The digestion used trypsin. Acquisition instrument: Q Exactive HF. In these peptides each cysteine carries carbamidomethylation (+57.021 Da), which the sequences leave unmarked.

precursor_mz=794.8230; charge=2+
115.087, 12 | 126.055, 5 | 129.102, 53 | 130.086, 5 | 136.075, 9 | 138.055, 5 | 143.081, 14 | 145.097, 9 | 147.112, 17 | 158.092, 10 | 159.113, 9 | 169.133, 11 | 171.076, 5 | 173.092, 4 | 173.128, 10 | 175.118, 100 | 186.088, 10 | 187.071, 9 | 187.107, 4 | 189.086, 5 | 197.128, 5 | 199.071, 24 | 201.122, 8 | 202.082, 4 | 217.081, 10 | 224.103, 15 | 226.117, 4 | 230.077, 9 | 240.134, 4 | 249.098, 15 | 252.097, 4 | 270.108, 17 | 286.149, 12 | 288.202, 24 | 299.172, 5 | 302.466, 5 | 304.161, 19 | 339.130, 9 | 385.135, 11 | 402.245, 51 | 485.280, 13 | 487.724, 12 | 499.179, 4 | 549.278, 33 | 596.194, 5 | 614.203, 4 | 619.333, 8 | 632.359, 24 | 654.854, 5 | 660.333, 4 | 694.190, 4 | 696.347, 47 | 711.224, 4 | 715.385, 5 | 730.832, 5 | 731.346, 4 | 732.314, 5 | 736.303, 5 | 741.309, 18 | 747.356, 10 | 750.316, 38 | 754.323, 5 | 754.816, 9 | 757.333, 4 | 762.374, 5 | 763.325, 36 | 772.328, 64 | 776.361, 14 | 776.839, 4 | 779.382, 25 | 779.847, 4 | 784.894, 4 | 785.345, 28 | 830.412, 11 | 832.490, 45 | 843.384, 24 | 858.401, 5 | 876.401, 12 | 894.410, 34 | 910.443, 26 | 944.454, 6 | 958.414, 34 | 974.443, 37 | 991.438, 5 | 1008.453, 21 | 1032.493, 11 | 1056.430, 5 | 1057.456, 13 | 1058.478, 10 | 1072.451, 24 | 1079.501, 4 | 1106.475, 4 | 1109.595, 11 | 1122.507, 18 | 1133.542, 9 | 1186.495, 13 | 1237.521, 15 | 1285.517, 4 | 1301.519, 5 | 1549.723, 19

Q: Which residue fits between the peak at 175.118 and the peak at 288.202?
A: The gap amounts to 113.084; the matching residue is leucine or isoleucine (L/I) at residue mass 113.084.

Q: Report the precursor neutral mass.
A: Take the m/z, subtract 1.00728, multiply what remains by 2, and you get 1587.631 Da.

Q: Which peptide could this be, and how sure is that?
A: ESADNNDM(ox)FM(ox)NLR [0.99]

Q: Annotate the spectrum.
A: 158.092 y1-NH3, 175.118 y1, 189.086 a2, 199.071 b2-H2O, 217.081 b2, 270.108 b3-H2O, 288.202 y2, 385.135 b4-H2O, 402.245 y3, 485.280 y4-CH4SO, 499.179 b5-H2O, 549.278 y4, 614.203 b6-NH3, 696.347 y5, 779.382 y6-CH4SO, 843.384 y6, 894.410 y7-CH4SO, 958.414 y7, 1008.453 y8-CH4SO, 1072.451 y8, 1186.495 y9, 1237.521 y10-CH4SO, 1301.519 y10

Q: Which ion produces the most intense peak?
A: m/z 175.118 is labelled y1, which refers to the last residue (R), charge 1+.